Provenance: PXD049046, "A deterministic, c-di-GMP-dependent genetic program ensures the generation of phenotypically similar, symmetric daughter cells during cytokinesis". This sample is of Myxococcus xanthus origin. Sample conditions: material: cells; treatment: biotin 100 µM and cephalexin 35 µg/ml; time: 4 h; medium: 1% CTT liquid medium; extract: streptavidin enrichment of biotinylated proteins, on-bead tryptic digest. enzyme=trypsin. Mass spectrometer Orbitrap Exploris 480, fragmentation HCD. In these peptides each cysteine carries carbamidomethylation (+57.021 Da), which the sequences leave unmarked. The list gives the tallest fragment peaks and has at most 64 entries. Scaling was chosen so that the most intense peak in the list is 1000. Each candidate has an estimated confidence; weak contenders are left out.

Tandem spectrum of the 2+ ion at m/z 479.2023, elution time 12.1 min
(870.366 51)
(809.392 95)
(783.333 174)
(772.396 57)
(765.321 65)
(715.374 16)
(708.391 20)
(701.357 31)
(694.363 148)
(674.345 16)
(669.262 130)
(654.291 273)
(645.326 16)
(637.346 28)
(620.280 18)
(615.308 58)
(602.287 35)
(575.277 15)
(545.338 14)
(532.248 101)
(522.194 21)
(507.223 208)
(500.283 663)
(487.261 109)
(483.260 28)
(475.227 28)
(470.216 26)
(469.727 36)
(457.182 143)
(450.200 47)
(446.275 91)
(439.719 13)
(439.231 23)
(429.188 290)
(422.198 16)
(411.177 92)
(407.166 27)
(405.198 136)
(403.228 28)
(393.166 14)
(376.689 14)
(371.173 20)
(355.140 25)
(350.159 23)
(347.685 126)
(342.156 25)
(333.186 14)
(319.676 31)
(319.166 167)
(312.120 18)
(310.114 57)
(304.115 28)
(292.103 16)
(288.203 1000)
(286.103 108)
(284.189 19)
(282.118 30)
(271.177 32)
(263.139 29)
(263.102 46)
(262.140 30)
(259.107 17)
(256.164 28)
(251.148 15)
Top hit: SSEFGMGDK 99%
Modified residues: none | Molecular formula: C39H60N10O16S | Monoisotopic mass: 956.3909 Da | Precursor error: -0.9 ppm | Matched intensity: 19% | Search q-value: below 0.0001
Peak labels: 262.140 [y2] | 286.103 [b3-H2O] | 304.115 [b3] | 450.200 [y4] | 507.223 [y5] | 654.291 [y6] | 765.321 [y7-H2O] | 783.333 [y7] | 870.366 [y8]
Looks chimeric with: FDGHPDLR, charge 2, m/z 478.73; its peaks: 263.102 [b2] | 288.203 [y2] | 403.228 [y3] | 457.182 [b4] | 500.283 [y4] | 669.262 [b6] | 694.363 [y6] | 809.392 [y7]